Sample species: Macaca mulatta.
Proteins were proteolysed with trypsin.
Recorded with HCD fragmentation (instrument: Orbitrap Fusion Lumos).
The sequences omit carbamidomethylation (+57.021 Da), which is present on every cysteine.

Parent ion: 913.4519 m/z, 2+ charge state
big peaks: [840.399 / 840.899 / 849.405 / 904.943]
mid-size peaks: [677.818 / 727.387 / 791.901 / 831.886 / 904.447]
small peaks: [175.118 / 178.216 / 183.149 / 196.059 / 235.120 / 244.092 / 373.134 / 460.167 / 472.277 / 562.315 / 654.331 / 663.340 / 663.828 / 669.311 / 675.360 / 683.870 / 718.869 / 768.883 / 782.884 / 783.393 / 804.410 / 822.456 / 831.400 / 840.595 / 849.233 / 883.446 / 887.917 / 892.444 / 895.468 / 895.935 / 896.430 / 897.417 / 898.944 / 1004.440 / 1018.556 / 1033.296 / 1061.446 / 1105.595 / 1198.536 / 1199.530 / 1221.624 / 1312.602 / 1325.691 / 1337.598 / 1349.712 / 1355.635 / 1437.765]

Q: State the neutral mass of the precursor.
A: 1824.889 Da, calculated as (m/z − 1.00728) × 2.

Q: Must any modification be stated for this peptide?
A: No modification to report.

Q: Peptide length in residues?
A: Peptide length = 16 residues.

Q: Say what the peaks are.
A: {"472.277": "y4", "822.456": "y7", "683.870": "y12++", "727.387": "y13++", "791.901": "y14++", "244.092": "b2", "373.134": "b3", "460.167": "b4", "1004.440": "b9", "1198.536": "b11", "677.818": "b12++", "782.884": "b14++", "840.399": "b15++", "1018.556": "y9-NH3", "1105.595": "y10-NH3", "1349.712": "y12-NH3", "675.360": "y12-NH3++", "718.869": "y13-NH3++", "783.393": "y14-NH3++", "1337.598": "b12-NH3", "669.311": "b12-NH3++", "831.400": "b15-H2O++", "831.886": "b15-NH3++", "904.447": "precursor-H2O++", "904.943": "precursor-NH3++", "840.899": "b15++ 13C", "1199.530": "b11 13C"}

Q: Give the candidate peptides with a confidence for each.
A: {"NEESPFSGRGHRPLDK": "99%"}

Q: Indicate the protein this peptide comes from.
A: Fibrinogen beta chain (FGB, F6UZ87), residues 36 to 51.

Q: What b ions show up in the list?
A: b2, b3, b4, b9, b11, b12, b14 and b15.